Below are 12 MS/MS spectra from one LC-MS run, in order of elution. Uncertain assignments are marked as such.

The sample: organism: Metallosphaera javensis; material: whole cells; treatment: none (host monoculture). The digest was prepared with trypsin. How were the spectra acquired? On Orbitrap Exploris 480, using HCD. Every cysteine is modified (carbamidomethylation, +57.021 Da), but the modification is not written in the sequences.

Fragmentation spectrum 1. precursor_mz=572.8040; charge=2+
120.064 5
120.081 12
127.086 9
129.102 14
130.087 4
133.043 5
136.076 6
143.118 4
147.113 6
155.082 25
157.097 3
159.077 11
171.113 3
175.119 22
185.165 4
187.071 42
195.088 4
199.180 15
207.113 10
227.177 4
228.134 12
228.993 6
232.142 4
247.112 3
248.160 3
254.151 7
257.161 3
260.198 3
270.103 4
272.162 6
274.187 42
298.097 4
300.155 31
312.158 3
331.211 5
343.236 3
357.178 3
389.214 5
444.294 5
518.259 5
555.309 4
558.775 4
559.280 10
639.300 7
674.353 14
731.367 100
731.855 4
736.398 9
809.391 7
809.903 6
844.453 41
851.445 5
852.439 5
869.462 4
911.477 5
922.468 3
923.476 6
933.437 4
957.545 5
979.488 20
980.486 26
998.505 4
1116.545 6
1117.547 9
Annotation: y(1) = 175.119, y(2) = 274.187, y(3) = 389.214, y(4) = 518.259, y(6) = 674.353, y(7) = 731.367, y(8) = 844.453, y(9) = 957.545, b(2) = 187.071, b(3) = 300.155, y(2)-17 = 257.161, a(2) = 159.077, a(3) = 272.162, int. GV-28 = 129.102, int. IG-28 = 143.118, int. GV = 157.097, int. IG = 171.113, int. II-28 = 199.180, int. II = 227.177, int. IGG = 228.134
Proposed peptide: GEIIGGVEDVR as its M+1 isotope [almost certain]
Mods: none
Intensity explained: 57%

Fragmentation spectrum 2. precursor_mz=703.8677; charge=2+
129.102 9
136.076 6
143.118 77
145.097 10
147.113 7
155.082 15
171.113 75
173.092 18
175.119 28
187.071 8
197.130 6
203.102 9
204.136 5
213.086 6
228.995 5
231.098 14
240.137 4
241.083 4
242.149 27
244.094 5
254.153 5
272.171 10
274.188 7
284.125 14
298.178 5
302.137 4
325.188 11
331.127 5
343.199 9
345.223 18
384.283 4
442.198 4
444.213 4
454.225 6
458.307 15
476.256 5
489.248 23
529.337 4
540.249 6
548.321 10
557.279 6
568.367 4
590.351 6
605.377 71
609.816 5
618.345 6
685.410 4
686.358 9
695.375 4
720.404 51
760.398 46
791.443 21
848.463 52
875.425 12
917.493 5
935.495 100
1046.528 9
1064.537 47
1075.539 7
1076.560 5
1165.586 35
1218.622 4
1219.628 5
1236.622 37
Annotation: y(1) = 175.119, y(2) = 274.188, y(3) = 345.223, y(4) = 458.307, y(5) = 605.377, y(6) = 720.404, y(7) = 791.443, y(8) = 848.463, y(9) = 935.495, y(10) = 1064.537, y(11) = 1165.586, y(12) = 1236.622, b(2) = 171.113, b(3) = 242.149, b(4) = 343.199, y(9)-18 = 917.493, y(10)-18 = 1046.528, y(12)-18 = 1218.622, b(4)-18 = 325.188, b(5)-18 = 454.225, a(2) = 143.118, int. AT-28 = 145.097, int. AT-18 = 155.082, int. AT = 173.092, int. AN[Deamidated] = 187.071, int. TE-28 = 203.102, int. TE-18 = 213.086, int. TE = 231.098, int. GAN[Deamidated] = 244.094, int. ATE-18 = 284.125, int. ATE = 302.137, int. SGAN[Deamidated] = 331.127, y(12)-18 M+1 = 1219.628
Proposed peptide: AVATESGAN[Deamidated]FIAVR [almost certain]
Mods: deamidation on N9
Intensity explained: 77%

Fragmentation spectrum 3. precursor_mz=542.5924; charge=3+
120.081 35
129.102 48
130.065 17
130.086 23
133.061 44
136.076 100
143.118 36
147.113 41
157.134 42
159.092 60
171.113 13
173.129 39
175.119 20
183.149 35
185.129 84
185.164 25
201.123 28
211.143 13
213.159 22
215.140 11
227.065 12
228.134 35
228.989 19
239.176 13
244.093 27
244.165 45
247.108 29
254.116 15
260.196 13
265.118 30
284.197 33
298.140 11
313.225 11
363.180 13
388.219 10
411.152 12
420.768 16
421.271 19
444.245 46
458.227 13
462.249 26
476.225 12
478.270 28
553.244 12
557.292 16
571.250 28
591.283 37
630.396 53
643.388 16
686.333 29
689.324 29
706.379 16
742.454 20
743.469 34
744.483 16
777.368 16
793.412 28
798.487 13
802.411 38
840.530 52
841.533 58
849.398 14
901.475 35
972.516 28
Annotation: nothing assigned
Proposed peptide: not identified

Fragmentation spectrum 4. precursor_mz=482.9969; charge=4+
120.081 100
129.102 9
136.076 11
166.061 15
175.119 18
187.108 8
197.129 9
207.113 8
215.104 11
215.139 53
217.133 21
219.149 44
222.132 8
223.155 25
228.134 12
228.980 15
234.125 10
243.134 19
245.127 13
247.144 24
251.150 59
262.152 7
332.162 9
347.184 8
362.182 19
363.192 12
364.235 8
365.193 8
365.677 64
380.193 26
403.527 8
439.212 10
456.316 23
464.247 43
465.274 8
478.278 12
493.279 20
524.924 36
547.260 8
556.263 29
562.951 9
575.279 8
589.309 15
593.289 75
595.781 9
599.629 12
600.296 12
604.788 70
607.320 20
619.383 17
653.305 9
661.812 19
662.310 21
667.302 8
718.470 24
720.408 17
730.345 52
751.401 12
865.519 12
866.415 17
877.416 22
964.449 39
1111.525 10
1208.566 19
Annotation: y(1) = 175.119, y(2) = 262.152, y(4) = 464.247, y(5) = 593.289, y(6) = 730.345, y(6)(2+) = 365.677, y(7) = 877.416, y(7)(2+) = 439.212, y(8) = 964.449, y(9) = 1111.525, y(9)(2+) = 556.263, y(10) = 1208.566, y(10)(2+) = 604.788, y(10)(3+) = 403.527, y(11)(2+) = 661.812, y(13)(3+) = 524.924, b(2) = 243.134, b(4) = 493.279, b(4)(2+) = 247.144, b(6) = 720.408, y(2)-17 = 245.127, y(5)-18 = 575.279, y(9)-18(2+) = 547.260, y(10)-18(2+) = 595.781, a(2) = 215.139, int. LH-28 = 223.155, int. LN = 228.134, int. LH = 251.150, int. PFS = 332.162, int. ELH-18 = 362.182, int. LHL = 364.235, int. HLN = 365.193, int. ELH = 380.193, int. LHLN = 478.278, imm(F) = 120.081, y(11)(2+) M+1 = 662.310
Proposed peptide: LELHLNPFSFHETTSR as its M+1 isotope [almost certain]
Mods: none
Intensity explained: 72%

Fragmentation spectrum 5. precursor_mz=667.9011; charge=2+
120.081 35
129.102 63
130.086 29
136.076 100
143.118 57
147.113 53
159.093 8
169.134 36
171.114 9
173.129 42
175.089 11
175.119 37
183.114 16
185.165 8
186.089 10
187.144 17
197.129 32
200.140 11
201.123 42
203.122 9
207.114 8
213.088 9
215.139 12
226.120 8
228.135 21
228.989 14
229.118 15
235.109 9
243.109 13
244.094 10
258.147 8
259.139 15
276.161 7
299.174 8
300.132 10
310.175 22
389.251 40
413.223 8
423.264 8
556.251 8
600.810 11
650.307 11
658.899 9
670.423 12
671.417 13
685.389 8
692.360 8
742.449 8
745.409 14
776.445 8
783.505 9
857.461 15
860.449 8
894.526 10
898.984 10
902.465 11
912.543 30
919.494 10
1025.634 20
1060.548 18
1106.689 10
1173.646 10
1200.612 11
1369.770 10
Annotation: y(1) = 147.113, y(2) = 310.175, y(3) = 423.264, y(9) = 1106.689, b(2) = 229.118, b(6) = 670.423, b(7) = 783.505, b(8) = 912.543, b(9) = 1025.634, y(1)-18 = 129.102, y(1)-17 = 130.086, b(8)-18 = 894.526, a(2) = 201.123, precursor-18(2+) = 658.899, imm(Y) = 136.076
Proposed peptide: EVSLK[Methyl]VLELYK [highly likely]
Mods: methylation on K5
Intensity explained: 37%

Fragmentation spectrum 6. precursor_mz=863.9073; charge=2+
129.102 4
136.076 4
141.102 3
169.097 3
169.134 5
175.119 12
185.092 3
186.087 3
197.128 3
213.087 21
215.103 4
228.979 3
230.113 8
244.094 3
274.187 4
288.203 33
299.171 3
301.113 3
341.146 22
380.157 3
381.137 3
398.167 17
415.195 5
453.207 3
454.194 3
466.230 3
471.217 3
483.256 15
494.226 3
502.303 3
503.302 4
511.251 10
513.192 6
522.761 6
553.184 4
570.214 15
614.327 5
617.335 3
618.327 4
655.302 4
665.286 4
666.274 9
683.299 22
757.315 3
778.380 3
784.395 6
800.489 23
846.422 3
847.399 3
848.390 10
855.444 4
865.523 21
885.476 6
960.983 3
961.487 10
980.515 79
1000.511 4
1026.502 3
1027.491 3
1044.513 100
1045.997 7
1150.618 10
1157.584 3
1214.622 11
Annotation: y(1) = 175.119, y(2) = 288.203, y(6) = 614.327, y(8) = 848.390, y(10) = 1044.513, y(10)(2+) = 522.761, y(12) = 1214.622, b(5) = 513.192, b(6) = 570.214, b(7) = 683.299, y(4)-17 = 483.256, y(8)-64 = 784.395, y(10)-64 = 980.515, y(10)-18 = 1026.502, y(10)-17 = 1027.491, y(12)-64 = 1150.618, b(6)-17 = 553.184, b(7)-18 = 665.286, b(7)-17 = 666.274, a(7) = 655.302, int. PV-28 = 169.134, int. DP-28 = 185.092, int. QG = 186.087, int. PV = 197.128, int. DP = 213.087, int. DQ = 244.094, int. QGI = 299.171, int. DQG = 301.113, int. PDQ = 341.146, int. PDQG = 398.167, int. PDQGI = 511.251
Proposed peptide: GDPDQGIPVSM[Oxidation]GGPN[Deamidated]LR [highly likely]
Mods: oxidation on M11 and deamidation on N15
Intensity explained: 73%

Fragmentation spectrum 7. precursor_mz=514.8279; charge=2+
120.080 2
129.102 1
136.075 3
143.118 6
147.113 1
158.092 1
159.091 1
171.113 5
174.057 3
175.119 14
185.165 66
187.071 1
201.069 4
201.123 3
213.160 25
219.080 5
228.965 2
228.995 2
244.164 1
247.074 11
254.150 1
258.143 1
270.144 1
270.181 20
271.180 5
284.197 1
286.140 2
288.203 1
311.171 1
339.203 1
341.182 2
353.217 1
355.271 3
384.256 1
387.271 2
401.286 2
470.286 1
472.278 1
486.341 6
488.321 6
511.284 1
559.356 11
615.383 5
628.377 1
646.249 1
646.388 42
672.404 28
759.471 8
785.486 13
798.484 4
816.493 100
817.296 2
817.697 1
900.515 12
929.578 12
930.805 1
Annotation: y(1) = 175.119, y(2) = 288.203, y(3) = 401.286, y(4) = 488.321, y(5) = 559.356, y(6) = 646.388, y(7) = 759.471, y(8) = 816.493, y(9) = 929.578, b(2) = 213.160, b(3) = 270.181, y(1)-17 = 158.092, y(3)-17 = 384.256, y(8)-18 = 798.484, a(2) = 185.165, int. LG-28 = 143.118, int. LG = 171.113, int. LS = 201.123, int. GLS = 258.143, int. LGL = 284.197
Proposed peptide: VLGLSASLIR [almost certain]
Mods: none
Intensity explained: 72%

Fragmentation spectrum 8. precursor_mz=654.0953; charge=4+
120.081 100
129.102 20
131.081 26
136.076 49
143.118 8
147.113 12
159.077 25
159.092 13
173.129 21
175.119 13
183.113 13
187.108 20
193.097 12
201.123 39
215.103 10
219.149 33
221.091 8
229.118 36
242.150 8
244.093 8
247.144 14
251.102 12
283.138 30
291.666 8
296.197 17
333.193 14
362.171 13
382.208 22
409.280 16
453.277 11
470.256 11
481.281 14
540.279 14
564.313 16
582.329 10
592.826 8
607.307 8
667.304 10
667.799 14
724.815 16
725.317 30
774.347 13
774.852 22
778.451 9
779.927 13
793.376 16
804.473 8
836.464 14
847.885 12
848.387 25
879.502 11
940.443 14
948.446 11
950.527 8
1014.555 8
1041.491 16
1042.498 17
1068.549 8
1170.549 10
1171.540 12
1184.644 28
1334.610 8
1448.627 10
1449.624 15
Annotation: y(1) = 175.119, y(6) = 778.451, y(7) = 879.502, y(10) = 1184.644, y(10)(2+) = 592.826, b(2) = 229.118, a(2) = 201.123, imm(Y) = 136.076
Proposed peptide: LDLEEGADILMVKPAHTYLDVIR as its M+2 isotope [about even]; or LDIEEGADILMVKPAHTYLDVIR as its M+2 isotope [less likely]

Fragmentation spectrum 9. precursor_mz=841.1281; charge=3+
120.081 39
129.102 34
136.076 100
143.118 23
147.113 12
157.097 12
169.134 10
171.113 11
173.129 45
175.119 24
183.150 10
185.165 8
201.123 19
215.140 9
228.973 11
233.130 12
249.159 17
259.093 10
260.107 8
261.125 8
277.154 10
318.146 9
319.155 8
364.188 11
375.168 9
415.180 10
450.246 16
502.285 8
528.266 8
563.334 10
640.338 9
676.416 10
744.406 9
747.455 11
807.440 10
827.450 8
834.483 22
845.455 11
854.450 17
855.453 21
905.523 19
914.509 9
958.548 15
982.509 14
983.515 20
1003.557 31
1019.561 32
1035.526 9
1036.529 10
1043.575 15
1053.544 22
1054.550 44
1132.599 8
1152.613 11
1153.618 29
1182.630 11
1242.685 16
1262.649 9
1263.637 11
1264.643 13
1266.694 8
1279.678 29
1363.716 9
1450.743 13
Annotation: y(1) = 175.119, y(4) = 450.246, y(5) = 563.334, y(6) = 676.416, y(7) = 747.455, y(8) = 834.483, y(9) = 905.523, y(10) = 1019.561, y(11) = 1182.630, y(12) = 1279.678, y(12)(2+) = 640.338, y(14) = 1450.743, b(7) = 744.406, b(8) = 845.455, b(9) = 958.548, b(12) = 1242.685, y(12)-17 = 1262.649, b(7)-17(2+) = 364.188, b(8)-18 = 827.450, int. IG-28 = 143.118, int. IG = 171.113, int. TL = 215.140, int. PY-28 = 233.130, int. PY = 261.125, int. MVS = 318.146, int. NPY = 375.168, imm(F) = 120.081, imm(Y) = 136.076
Proposed peptide: VK[Methyl]QGMVSTLIGNPYNASALLGFAR [more likely than not]

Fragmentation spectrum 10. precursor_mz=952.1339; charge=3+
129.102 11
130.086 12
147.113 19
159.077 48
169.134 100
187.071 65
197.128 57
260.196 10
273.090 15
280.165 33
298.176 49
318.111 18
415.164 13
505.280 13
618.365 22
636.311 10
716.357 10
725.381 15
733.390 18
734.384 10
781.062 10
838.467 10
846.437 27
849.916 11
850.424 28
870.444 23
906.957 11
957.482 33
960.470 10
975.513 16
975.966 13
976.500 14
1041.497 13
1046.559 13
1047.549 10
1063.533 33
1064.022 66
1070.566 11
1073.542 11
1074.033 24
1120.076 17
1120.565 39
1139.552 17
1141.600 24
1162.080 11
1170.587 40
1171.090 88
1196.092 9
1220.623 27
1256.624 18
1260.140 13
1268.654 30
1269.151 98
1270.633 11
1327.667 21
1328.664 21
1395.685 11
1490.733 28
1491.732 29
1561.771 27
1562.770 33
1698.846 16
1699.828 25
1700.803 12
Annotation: y(1) = 147.113, y(2) = 260.196, y(4) = 505.280, y(5) = 618.365, y(6) = 733.390, y(7) = 870.444, y(8) = 957.482, y(9) = 1070.566, y(10) = 1141.600, y(11) = 1256.624, y(12) = 1327.667, y(13) = 1490.733, y(14) = 1561.771, y(15)(2+) = 849.916, y(21)(2+) = 1170.587, y(23)(2+) = 1268.654, b(2) = 187.071, b(3) = 318.111, b(4) = 415.164, y(1)-18 = 129.102, y(1)-17 = 130.086, y(6)-17 = 716.357, y(21)-17(2+) = 1162.080, y(23)-17(2+) = 1260.140, a(2) = 159.077, int. PVT-18 = 280.165, int. PVT = 298.176, y(15)(2+) M+1 = 850.424, y(21)(2+) M+1 = 1171.090, y(23)(2+) M+1 = 1269.151, y(12) M+1 = 1328.664, y(13) M+1 = 1491.732, y(14) M+1 = 1562.770
Proposed peptide: DAMPVTLGQELHAYADALSHDLNMLK as its M+1 isotope [more likely than not]; or DAMPVTLGQ[Deamidated]ELHAYADALSHDLNMLK [less likely]

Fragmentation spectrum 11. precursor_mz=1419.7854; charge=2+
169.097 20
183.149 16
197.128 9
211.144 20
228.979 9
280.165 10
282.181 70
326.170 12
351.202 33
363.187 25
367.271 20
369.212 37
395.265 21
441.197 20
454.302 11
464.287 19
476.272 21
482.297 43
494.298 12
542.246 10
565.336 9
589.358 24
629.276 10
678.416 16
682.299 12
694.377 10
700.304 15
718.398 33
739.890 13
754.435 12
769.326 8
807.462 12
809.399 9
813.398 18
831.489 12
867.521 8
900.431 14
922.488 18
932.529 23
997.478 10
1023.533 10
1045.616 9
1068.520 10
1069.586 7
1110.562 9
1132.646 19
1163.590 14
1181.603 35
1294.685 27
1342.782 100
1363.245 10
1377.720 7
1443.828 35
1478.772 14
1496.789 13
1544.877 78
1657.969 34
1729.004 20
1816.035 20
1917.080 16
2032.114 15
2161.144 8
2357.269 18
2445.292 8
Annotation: y(3) = 363.187, y(4) = 476.272, y(5) = 589.358, y(6) = 718.398, y(7) = 831.489, y(8) = 932.529, y(9) = 1045.616, y(10) = 1132.646, y(12) = 1342.782, y(13) = 1443.828, y(14) = 1544.877, y(15) = 1657.969, y(16) = 1729.004, y(17) = 1816.035, b(2) = 211.144, b(3) = 282.181, b(4) = 395.265, b(5) = 482.297, b(7) = 678.416, b(8) = 807.462, b(9) = 922.488, b(5)-18 = 464.287, a(2) = 183.149, a(4) = 367.271, a(5) = 454.302, int. PA = 169.097, int. PV = 197.128, int. PVE = 326.170, int. PALS = 369.212, int. PVED = 441.197, int. PALSPV = 565.336
Proposed peptide: IPALSPVEDVSAITTPLSLTIELLSEK as its M+2 isotope [highly likely]
Mods: none
Intensity explained: 66%

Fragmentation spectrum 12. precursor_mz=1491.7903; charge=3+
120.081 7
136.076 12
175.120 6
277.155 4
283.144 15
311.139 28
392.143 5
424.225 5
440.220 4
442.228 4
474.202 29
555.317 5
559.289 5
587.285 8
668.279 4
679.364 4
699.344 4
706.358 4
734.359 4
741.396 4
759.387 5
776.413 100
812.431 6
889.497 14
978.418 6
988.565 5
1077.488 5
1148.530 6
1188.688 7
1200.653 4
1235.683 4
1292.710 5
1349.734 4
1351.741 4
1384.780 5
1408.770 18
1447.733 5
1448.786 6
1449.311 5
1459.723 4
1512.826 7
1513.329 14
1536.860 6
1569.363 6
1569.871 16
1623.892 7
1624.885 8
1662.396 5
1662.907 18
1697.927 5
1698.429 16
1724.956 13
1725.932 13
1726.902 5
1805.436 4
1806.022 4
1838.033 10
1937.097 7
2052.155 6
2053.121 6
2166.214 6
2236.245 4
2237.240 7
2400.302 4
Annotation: y(1) = 175.120, y(5) = 679.364, y(6) = 776.413, y(7) = 889.497, y(8) = 988.565, y(10) = 1188.688, y(11) = 1351.741, y(12) = 1408.770, y(13) = 1536.860, y(14) = 1623.892, y(15) = 1724.956, y(16) = 1838.033, y(17) = 1937.097, y(20) = 2236.245, y(22)(2+) = 1235.683, y(27)(2+) = 1512.826, y(28)(2+) = 1569.363, y(29)(2+) = 1662.396, y(30)(2+) = 1697.927, b(2) = 311.139, b(3) = 474.202, b(4) = 587.285, b(5) = 734.359, b(7) = 978.418, b(8) = 1077.488, b(9) = 1148.530, y(6)-17 = 759.387, a(2) = 283.144, a(4) = 559.289, a(5) = 706.358, int. YL = 277.155, int. FED = 392.143, int. YLF = 424.225, int. YYL = 440.220, int. LEQA = 442.228, imm(F) = 120.081, imm(Y) = 136.076, y(27)(2+) M+1 = 1513.329, y(28)(2+) M+1 = 1569.871, y(14) M+1 = 1624.885, y(29)(2+) M+1 = 1662.907, y(30)(2+) M+1 = 1698.429, y(20) M+1 = 2237.240
Proposed peptide: FYYLFEDVAWLEQALIAYALDVITSKGYSLVIPPYMLR as its M+2 isotope [almost certain]
Mods: none
Intensity explained: 82%